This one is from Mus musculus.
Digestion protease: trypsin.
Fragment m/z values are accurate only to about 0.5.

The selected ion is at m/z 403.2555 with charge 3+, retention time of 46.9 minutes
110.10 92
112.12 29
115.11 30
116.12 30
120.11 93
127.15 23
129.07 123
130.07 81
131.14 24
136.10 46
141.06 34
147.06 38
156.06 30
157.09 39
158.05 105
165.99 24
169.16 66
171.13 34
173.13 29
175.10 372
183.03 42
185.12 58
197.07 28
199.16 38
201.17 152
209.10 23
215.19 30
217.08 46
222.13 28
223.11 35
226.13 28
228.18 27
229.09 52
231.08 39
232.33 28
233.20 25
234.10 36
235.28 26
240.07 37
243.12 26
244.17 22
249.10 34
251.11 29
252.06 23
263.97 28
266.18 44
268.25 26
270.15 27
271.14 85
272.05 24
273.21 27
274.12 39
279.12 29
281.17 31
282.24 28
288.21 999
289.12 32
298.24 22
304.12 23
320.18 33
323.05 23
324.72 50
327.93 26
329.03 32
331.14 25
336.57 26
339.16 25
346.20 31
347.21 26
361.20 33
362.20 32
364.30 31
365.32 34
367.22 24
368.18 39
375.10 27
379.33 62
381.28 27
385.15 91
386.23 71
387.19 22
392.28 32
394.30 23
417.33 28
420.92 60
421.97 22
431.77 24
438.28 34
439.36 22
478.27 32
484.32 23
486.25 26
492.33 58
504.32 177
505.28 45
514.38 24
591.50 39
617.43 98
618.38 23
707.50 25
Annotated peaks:
mz,ion
175.10,y(1)+
288.21,y(2)+
417.33,y(3)+
504.32,y(4)+
617.43,y(5)+
266.18,b(2)+
379.33,b(3)+
492.33,b(4)+
591.50,b(5)+
158.05,y(1)-NH3+
271.14,y(2)-NH3+
110.10,imm H
505.28,y(4)+ iso1
618.38,y(5)+ iso1
Possible sequences:
* KHILVLSELR, 99%
Molecular formula: C55H98N16O14
Precursor mass error: -0.1 ppm
Explained intensity: 42%
Observed mass: 1206.745 Da
Stretches of unproven order: K1-H2